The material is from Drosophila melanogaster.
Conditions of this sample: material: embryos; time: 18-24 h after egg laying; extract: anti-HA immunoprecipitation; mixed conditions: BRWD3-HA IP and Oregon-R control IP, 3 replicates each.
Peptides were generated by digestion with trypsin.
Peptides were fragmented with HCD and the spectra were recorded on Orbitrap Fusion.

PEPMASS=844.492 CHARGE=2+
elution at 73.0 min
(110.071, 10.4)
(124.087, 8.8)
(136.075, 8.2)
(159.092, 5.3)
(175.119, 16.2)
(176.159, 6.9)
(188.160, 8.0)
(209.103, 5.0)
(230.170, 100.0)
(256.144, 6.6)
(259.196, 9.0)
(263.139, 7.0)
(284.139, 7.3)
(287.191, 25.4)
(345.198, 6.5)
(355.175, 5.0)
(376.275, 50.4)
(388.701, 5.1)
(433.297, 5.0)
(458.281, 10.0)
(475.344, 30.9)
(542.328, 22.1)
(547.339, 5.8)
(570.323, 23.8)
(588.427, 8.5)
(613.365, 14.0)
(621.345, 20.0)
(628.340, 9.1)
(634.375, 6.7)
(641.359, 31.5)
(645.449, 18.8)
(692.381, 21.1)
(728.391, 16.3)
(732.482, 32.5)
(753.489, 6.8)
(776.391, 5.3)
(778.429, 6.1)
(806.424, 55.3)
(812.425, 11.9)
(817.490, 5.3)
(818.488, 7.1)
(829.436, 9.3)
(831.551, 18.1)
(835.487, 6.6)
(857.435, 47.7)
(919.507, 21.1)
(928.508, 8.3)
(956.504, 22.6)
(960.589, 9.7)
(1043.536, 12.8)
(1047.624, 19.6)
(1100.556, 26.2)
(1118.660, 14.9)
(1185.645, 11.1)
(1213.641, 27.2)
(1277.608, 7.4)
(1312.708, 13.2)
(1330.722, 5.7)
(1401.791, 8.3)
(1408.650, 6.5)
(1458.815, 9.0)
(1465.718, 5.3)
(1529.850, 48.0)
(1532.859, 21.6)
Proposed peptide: (tmt)-GPWASEVSGLVK(tmt) - 50% / (tmt)-GPWASEVSGIVK(tmt) - 50%
Precursor neutral mass: 1686.969 Da
Peak assignments, taking the likeliest candidate: 159.092 [imm. W], 230.170 [whole tag], 256.144 [PW-CO internal], 259.196 [a1], 284.139 [PW internal], 287.191 [b1], 355.175 [PWA internal], 376.275 [y1], 475.344 [y2], 542.328 [a3], 570.323 [b3], 588.427 [y3], 613.365 [a4], 641.359 [b4], 645.449 [y4], 728.391 [b5], 732.482 [y5], 829.436 [a6], 831.551 [y6], 835.487 [prec-H2O²⁺], 857.435 [b6], 928.508 [a7], 956.504 [b7], 960.589 [y7], 1043.536 [b8], 1047.624 [y8], 1100.556 [b9], 1118.660 [y9], 1185.645 [a10], 1213.641 [b10], 1312.708 [b11], 1401.791 [y11]